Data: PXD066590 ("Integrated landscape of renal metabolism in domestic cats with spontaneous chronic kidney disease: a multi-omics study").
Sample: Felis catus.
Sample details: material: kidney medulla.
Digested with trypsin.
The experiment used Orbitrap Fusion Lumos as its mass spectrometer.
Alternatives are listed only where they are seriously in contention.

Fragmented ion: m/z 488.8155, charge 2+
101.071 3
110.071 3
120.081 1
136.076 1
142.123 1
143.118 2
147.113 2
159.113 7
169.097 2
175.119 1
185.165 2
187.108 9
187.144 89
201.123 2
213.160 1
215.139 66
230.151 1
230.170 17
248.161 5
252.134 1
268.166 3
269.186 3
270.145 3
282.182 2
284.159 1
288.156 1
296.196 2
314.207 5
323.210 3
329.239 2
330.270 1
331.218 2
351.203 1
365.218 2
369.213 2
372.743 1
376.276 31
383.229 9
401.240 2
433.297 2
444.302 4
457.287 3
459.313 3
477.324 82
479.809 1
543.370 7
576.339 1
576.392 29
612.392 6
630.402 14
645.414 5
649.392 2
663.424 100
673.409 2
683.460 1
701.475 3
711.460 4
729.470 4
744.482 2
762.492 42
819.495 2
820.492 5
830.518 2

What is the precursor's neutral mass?
Take the m/z, subtract 1.00728, multiply what remains by 2, and you get 975.616 Da.

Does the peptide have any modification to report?
Yes, the following: a TMT 6/10/11-plex tag on K7.

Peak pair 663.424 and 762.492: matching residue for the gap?
For a gap of 99.068, the match is valine (V), with residue mass 99.068.

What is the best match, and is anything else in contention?
1) TLVSVTK[TMT6plex] 0.98

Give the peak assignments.
y1+ +K[TMT6plex]: 376.276
y2+ +T: 477.324
y3+ +V: 576.392
y4+ +S: 663.424
y5+ +V: 762.492
b2+ +TL: 215.139
b3+ +V: 314.207
b4+ +S: 401.240
y2-H2O+: 459.313
y4-H2O+: 645.414
y4-H2O++: 323.210
y5-H2O+: 744.482
y5-H2O++: 372.743
b3-H2O+: 296.196
b4-H2O+: 383.229
a2+: 187.144
parent-H2O++: 479.809
internal VS-CO: 159.113
internal VS-H2O: 169.097
internal LV-CO: 185.165
internal VS: 187.108
internal VT: 201.123
internal LV: 213.160
internal SVT-H2O: 270.145
internal SVT: 288.156
intact tag: 230.170

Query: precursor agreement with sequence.
Against the calculated m/z of 488.8156, the error is -0.3 ppm.

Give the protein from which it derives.
Heat shock protein 90 alpha family class A member 1 (HSP90AA1, A0ABI7XXT9), residues 596 to 602.